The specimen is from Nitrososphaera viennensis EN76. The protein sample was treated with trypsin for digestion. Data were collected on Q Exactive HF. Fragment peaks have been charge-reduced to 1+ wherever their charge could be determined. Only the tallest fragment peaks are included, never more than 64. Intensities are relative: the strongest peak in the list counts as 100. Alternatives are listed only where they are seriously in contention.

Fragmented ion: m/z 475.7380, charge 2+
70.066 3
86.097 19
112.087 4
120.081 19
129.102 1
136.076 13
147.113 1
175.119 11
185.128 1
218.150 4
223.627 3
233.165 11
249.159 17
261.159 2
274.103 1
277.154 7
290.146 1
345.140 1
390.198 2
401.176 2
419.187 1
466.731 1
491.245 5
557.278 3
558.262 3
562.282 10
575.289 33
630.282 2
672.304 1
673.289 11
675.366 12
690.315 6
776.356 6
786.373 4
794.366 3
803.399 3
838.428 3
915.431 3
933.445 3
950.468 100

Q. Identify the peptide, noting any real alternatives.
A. FLDERDR [99%]

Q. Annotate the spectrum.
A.
y1	175.119
y2	290.146
y4	575.289
y5	690.315
y6	803.399
b2	261.159
b6	776.356
y4-H2O	557.278
y4-NH3	558.262
y5-H2O	672.304
y5-NH3	673.289
y6-NH3	786.373
a2	233.165
prec-H2O^2+	466.731
prec	950.468
int(DER)	401.176
Imm-L/I	86.097
Imm-R-NH3	112.087
Imm-F	120.081

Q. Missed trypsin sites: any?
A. The number of missed sites is 1: after R5.